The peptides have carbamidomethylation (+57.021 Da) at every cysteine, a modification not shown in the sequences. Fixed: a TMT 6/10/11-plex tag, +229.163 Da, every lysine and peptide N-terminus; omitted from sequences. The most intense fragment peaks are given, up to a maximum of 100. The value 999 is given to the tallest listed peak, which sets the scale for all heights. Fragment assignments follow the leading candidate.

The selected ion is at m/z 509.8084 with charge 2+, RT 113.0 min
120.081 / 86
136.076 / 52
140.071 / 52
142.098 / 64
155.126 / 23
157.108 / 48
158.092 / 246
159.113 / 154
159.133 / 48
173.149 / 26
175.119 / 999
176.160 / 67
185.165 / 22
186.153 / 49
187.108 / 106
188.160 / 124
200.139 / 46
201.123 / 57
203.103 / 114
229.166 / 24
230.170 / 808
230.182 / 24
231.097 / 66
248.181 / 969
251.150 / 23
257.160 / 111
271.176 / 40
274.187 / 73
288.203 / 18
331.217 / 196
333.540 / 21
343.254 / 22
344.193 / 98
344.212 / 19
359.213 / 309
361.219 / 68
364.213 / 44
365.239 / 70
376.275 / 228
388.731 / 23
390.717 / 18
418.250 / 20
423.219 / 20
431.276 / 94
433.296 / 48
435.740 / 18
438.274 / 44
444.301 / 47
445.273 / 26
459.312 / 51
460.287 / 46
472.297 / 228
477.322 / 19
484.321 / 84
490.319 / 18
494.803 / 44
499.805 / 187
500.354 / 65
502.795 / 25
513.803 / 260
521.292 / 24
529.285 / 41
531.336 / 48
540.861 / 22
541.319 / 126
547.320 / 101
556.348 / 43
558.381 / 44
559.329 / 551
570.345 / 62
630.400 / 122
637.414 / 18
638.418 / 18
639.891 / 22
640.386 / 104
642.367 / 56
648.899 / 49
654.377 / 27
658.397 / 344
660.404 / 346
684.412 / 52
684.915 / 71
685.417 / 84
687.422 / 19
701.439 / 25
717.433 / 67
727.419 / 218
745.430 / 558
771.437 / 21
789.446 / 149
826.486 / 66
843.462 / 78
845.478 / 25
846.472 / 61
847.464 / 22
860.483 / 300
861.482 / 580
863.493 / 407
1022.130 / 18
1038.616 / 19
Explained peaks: 175.119 y1+ +R, 274.187 y2+ +V, 361.219 y3+ +S, 460.287 y4+ +V, 547.320 y5+ +S, 660.404 y6+ +L, 359.213 b1+ +E, 472.297 b2+ +L, 559.329 b3+ +S, 658.397 b4+ +V, 745.430 b5+ +S, 157.108 y1-H2O+, 158.092 y1-NH3+, 257.160 y2-NH3+, 344.193 y3-NH3+, 541.319 b3-H2O+, 640.386 b4-H2O+, 727.419 b5-H2O+, 826.486 b6-H2O+, 331.217 a1+, 444.301 a2+, 531.336 a3+, 630.400 a4+, 717.433 a5+, 159.113 int. SV-CO, 187.108 int. SV, 201.123 int. LS, 230.170 cleaved tag
ID: ELSVSVR, very high
Monoisotopic mass: 1017.6021 Da
Precursor mass error: +0.1 ppm
Matched intensity: 52%
Cleavages seen: 6 of 6
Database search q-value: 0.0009
Source protein: Utrophin (UTRN, P46939)
Residues whose order the peaks leave open: none

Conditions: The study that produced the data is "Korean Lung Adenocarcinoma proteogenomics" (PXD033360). organism=Homo sapiens. Sample conditions: material: lung tissue; clinical group: never-smoker lung adenocarcinoma without EGFR or ALK alteration; extract: tryptic peptides, high-pH reversed-phase fraction, global proteome; fraction: 12. For digestion, trypsin was used. MS instrument: Q Exactive | fragmentation: HCD.